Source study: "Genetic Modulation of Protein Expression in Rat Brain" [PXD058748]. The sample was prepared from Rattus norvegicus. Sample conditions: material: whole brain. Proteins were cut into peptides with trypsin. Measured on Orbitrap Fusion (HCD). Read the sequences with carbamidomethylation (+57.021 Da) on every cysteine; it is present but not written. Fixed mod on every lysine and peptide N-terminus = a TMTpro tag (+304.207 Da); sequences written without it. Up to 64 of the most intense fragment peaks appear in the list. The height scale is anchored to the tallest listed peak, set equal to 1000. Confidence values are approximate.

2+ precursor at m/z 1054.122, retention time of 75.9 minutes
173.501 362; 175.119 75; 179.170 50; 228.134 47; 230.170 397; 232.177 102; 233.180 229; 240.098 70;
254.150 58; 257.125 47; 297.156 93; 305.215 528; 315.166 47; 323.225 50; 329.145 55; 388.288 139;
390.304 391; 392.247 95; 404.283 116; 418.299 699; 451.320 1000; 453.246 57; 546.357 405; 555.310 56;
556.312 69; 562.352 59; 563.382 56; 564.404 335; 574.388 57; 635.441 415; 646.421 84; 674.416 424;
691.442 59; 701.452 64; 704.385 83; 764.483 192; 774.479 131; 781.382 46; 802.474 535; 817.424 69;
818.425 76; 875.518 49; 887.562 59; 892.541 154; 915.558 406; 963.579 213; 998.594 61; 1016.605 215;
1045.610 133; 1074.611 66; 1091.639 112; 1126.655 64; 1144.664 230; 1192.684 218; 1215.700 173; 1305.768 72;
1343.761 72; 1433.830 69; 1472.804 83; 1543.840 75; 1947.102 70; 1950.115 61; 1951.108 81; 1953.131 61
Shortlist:
#1 LQQQLTQAQEALK (prob. 0.99)
Modifications: only the fixed ones; Theoretical neutral mass: 2106.2294 Da; Bonds covered: 12 of 12; From protein: Transducin beta-like protein 2 (Tbl2, A6J0E6); Protein positions: 423-435; Taxon: Rattus norvegicus; Residues the ladder does not order: none
Fragment matches: int. QQ at 257.13 | whole tag at 305.22 | int. AQE at 329.15 | a1 at 390.30 | b1 at 418.30 | y1 at 451.32 | b2 at 546.36 | y2 at 564.40 | y3 at 635.44 | a3 at 646.42 | b3 at 674.42 | y4 at 764.48 | a4 at 774.48 | b4 at 802.47 | y5-NH3 at 875.52 | a5 at 887.56 | y5 at 892.54 | b5 at 915.56 | y6 at 963.58 | b6-H2O at 998.59 | b6 at 1016.61 | prec-NH3²⁺ at 1045.61 | y7-NH3 at 1074.61 | y7 at 1091.64 | b7-H2O at 1126.66 | b7 at 1144.66 | y8 at 1192.68 | b8 at 1215.70 | y9 at 1305.77 | b9 at 1343.76 | y10 at 1433.83 | b10 at 1472.80 | b11 at 1543.84